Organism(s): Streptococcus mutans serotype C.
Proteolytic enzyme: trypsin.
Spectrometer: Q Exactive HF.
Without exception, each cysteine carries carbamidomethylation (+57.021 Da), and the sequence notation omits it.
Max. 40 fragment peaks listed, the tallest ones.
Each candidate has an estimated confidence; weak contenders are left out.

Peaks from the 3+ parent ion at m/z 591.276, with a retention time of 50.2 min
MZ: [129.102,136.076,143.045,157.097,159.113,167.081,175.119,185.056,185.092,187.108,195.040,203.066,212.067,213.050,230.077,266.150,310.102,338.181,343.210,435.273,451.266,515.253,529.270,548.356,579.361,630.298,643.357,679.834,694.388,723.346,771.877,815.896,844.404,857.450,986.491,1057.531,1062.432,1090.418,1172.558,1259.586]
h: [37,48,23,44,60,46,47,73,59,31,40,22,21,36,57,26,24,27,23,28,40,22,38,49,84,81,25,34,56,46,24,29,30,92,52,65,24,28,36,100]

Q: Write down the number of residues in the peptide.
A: 15 residues.

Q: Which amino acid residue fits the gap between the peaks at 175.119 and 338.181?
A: The separation is 163.062, consistent with tyrosine (Y) at residue mass 163.063.

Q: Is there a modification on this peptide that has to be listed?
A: No, none.

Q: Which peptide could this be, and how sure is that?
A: DNPSVSDAEYDKLYR, probability 99%

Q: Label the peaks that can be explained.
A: immonium Y = 136.076; PS-CO internal = 157.097; SV-CO internal = 159.113; PS-H2O internal = 167.081; y1 = 175.119; SD-H2O internal = 185.056; PS internal = 185.092; SV internal = 187.108; SD internal = 203.066; b2-H2O = 212.067; b2-NH3 = 213.050; b2 = 230.077; b3-NH3 = 310.102; y2 = 338.181; y3 = 451.266; y8++ = 529.270; y4 = 579.361; y10++ = 630.298; y11++ = 679.834; y5 = 694.388; y12++ = 723.346; y13++ = 771.877; y6 = 857.450; y7 = 986.491; y8 = 1057.531; y9 = 1172.558; y10 = 1259.586

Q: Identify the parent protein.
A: DNA ligase (ligA, Q8DT49), residues 23 to 37.

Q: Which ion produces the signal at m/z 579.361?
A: m/z 579.361: y4, the last 4 residues (KLYR), charge 1+.

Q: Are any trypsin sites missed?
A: 1 skipped, after K12.

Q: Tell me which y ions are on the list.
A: y1, y2, y3, y4, y5, y6, y7, y8, y9, y10, y11, y12 and y13.